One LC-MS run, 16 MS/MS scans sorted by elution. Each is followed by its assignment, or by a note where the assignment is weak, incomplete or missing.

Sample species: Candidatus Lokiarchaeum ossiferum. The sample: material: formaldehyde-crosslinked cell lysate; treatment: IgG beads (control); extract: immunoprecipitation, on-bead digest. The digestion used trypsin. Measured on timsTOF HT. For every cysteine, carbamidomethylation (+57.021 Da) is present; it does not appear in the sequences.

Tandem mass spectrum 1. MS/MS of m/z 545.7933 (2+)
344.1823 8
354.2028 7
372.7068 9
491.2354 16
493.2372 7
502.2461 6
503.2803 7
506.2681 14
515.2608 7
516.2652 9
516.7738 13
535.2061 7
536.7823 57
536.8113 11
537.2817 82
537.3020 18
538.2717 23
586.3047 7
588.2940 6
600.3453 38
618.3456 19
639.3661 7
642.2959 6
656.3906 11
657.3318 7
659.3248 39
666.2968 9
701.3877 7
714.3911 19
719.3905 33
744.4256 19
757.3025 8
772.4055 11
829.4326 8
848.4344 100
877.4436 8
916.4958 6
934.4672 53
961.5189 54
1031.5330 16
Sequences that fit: unknown

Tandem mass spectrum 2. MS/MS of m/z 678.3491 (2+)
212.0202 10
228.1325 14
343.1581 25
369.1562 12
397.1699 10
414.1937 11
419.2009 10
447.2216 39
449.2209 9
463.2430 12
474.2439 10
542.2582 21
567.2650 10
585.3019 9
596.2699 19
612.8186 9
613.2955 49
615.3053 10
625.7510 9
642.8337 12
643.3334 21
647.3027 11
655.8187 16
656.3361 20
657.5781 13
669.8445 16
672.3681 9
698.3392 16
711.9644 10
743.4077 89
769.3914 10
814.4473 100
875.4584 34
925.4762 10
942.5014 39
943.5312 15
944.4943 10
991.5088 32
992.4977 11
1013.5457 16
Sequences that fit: none found

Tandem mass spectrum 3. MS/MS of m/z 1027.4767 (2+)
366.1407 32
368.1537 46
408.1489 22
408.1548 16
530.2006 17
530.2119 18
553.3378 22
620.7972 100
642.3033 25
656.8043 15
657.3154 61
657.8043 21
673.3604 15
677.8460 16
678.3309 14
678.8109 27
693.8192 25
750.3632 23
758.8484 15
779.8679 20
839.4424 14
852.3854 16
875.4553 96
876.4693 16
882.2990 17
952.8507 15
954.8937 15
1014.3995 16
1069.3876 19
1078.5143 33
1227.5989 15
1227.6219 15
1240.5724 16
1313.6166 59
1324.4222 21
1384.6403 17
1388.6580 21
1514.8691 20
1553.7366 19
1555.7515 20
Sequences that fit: none found

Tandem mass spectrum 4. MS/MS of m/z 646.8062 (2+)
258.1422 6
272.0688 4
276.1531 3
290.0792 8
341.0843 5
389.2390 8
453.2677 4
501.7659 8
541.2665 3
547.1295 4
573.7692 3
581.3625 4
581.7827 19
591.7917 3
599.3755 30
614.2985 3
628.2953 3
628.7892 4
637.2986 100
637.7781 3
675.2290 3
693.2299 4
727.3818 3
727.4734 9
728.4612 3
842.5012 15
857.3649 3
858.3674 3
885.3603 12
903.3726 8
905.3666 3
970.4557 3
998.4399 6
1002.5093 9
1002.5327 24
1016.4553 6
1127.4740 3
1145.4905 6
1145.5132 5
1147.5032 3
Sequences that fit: no confident match
A peptide near this m/z would explain some peaks: ECCDKPLLEK (2+, m/z 646.30): 276.15 y2, 290.08 b2, 389.24 y3, 599.38 y5, 693.23 b5, 727.47 y6, 842.50 y7, 903.37 b7, 1002.53 y8, 1016.46 b8, 1145.49 b9

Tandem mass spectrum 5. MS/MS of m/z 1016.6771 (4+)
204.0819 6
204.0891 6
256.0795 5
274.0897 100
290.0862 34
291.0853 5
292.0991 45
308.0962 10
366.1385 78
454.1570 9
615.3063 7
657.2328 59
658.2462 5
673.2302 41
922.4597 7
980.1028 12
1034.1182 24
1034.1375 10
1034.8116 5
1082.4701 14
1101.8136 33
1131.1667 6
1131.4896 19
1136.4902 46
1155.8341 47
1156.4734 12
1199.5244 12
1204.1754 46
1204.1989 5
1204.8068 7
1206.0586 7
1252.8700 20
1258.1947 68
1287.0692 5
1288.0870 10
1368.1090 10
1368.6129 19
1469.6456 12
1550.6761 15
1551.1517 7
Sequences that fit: none found

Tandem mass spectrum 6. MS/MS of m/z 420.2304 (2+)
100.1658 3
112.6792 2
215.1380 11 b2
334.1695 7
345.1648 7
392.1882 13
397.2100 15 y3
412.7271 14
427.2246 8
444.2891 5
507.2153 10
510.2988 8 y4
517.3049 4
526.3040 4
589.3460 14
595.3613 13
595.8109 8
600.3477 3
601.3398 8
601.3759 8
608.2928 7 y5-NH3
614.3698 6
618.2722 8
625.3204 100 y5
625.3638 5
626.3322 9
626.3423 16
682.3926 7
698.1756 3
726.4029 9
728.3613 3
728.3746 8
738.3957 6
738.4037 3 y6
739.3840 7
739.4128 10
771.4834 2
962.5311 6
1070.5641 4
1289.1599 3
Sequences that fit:
1) TIDIYSK: 65%

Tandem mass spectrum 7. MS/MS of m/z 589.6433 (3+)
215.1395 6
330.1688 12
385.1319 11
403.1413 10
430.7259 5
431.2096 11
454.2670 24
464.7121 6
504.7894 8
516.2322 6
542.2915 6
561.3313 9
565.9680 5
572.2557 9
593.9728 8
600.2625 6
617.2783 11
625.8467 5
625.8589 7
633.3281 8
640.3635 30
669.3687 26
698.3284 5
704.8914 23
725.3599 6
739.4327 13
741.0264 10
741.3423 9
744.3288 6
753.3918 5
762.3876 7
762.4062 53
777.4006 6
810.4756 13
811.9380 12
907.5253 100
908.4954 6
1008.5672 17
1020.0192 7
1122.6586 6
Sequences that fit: not identified

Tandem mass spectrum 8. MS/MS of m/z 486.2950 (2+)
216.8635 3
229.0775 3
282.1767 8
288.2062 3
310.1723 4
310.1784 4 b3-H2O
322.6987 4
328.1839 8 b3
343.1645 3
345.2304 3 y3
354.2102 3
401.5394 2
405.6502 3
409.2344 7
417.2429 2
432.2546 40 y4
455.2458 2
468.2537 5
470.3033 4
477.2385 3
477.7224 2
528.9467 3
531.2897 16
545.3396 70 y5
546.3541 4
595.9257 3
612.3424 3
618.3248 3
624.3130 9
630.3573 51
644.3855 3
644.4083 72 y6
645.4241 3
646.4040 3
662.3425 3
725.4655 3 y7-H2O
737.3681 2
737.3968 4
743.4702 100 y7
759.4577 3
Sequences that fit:
1) EVVVISAVR: 85%
Mods: none; Formula: C43H78N12O13; Matched intensity: 63%; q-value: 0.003

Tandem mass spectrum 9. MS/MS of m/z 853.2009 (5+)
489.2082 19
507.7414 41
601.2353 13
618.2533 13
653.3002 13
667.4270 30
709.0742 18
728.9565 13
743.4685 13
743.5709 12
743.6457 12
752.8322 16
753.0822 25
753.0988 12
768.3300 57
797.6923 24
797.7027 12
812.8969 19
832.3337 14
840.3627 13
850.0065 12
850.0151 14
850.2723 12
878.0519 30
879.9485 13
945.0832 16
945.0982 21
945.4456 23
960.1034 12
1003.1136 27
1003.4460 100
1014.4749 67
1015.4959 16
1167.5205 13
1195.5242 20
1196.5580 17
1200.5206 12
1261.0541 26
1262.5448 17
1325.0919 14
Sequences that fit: unidentified

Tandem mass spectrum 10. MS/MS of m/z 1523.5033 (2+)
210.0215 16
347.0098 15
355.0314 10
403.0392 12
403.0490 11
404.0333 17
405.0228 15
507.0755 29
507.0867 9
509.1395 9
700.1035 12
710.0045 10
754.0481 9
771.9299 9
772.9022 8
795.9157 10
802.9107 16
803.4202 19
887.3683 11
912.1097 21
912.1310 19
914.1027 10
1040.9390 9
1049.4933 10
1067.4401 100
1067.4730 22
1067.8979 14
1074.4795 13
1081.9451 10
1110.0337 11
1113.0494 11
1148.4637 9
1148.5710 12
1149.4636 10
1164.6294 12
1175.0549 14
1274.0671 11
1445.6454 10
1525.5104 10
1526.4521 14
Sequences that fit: unidentified

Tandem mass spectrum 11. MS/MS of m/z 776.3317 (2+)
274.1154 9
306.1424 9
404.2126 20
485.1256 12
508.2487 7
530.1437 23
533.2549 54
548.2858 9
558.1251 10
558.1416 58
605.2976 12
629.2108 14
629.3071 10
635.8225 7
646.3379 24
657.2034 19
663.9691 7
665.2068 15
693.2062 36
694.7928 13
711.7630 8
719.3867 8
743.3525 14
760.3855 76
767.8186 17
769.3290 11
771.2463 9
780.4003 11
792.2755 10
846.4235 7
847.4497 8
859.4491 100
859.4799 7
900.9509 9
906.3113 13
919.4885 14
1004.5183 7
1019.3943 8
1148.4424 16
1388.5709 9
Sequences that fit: none found

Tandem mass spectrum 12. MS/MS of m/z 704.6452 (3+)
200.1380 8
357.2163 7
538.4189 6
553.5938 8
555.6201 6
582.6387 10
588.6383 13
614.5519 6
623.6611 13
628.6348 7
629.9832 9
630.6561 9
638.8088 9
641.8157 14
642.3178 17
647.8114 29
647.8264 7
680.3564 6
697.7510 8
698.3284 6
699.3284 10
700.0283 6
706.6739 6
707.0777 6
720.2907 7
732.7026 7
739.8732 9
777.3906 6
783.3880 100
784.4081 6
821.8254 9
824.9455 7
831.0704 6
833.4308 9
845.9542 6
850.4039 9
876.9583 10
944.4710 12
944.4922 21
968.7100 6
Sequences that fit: unassigned

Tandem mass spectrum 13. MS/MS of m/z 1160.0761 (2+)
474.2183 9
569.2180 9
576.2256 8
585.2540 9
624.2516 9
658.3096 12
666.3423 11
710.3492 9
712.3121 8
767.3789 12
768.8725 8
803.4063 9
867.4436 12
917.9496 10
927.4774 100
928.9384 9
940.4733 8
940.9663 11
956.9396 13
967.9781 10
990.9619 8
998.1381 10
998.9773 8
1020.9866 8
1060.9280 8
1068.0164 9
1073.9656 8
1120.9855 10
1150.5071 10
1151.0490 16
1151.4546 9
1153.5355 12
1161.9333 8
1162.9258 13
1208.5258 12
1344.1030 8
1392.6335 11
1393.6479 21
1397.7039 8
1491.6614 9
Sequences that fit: no peptide assigned

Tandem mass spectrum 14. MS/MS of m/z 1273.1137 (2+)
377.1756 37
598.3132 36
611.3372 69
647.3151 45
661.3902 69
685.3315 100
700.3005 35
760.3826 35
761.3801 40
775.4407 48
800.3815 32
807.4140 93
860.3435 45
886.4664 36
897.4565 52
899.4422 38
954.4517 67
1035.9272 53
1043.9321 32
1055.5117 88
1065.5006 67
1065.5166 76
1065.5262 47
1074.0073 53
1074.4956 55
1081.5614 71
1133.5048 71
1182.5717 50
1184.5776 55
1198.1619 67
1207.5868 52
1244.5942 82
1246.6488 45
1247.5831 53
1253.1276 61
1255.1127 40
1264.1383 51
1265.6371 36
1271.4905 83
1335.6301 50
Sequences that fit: not identified

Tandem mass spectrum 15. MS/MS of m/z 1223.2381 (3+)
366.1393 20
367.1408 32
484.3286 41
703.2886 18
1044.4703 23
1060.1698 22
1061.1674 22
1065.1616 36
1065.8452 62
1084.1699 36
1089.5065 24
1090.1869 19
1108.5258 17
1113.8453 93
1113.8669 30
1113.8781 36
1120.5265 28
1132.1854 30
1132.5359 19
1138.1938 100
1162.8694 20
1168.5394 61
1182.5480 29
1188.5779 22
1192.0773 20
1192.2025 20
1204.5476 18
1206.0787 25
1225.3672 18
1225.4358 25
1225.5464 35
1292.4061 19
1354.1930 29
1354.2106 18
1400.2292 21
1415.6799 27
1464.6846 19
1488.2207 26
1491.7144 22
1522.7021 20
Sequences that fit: no confident match

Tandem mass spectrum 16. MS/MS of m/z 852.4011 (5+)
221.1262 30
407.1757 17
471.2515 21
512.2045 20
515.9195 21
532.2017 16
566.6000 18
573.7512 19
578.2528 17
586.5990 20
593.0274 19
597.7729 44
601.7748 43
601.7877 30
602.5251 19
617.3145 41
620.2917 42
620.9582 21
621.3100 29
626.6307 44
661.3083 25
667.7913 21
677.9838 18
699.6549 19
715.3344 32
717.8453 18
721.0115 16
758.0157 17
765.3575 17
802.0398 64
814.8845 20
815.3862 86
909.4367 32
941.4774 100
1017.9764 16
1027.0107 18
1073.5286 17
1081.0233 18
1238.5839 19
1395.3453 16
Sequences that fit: no reliable match